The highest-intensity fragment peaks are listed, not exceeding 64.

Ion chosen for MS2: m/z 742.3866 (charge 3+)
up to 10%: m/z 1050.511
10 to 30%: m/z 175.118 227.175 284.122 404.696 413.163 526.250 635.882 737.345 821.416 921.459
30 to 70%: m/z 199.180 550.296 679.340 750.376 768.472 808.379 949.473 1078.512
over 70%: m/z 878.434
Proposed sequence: IIPADELGPGALEAGAAEFIDR
ID confidence: good
Other contenders: none
Modifications: none | Monoisotopic mass: 2224.1376 Da | Share of listed intensity explained: 77% | Bonds covered: 9 of 21 | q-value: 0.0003 | Taxon: Pseudomonas putida | Neutral mass: 2224.138 Da | Order not shown by the fragments: P3-L12, F19-D21
Fragment assignments: y1 +R 175.118 | y4 +FID 550.296 | y5 +E 679.340 | y6 +A 750.376 | y7 +A 821.416 | y8 +G 878.434 | y9 +A 949.473 | y10 +E 1078.512 | b2 +II 227.175 | a2 199.180 | internal PAD 284.122 | internal PADE 413.163 | internal PADEL 526.250

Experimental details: The sample is from Pseudomonas putida KT2440. Sample details: strain: PaW85 (KT2440 isogenic); material: whole cells; genotype: truA deletion; medium: M9 glucose + casamino acids; time: mid-log phase. Proteolysis: trypsin. The mass spectrometer used for acquisition was LTQ Orbitrap XL.